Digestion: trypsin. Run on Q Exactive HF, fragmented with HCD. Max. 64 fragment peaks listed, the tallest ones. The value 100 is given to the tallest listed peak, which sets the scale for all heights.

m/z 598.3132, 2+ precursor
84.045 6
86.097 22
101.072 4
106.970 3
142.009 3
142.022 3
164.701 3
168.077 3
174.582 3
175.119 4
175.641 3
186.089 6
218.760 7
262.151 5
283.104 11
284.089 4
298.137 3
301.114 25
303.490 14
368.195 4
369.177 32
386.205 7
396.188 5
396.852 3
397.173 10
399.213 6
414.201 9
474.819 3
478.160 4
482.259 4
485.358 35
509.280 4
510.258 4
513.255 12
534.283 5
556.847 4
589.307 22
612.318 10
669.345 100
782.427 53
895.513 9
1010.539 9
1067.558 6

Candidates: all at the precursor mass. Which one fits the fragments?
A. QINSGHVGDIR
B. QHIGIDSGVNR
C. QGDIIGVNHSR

C.

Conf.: very strong
Assignments:
y1: 175.119
y2: 262.151
y3: 399.213
y4: 513.255
y5: 612.318
y6: 669.345
y7: 782.427
y8: 895.513
y9: 1010.539
y10: 1067.558
y10++: 534.283
b2: 186.089
b3: 301.114
b4: 414.201
b2-H2O: 168.077
b3-H2O: 283.104
b3-NH3: 284.089
b4-H2O: 396.188
b4-NH3: 397.173
b5-NH3: 510.258
a1: 101.072
a4: 386.205
p-H2O++: 589.307
imm(Q-NH3): 84.045
imm(L/I): 86.097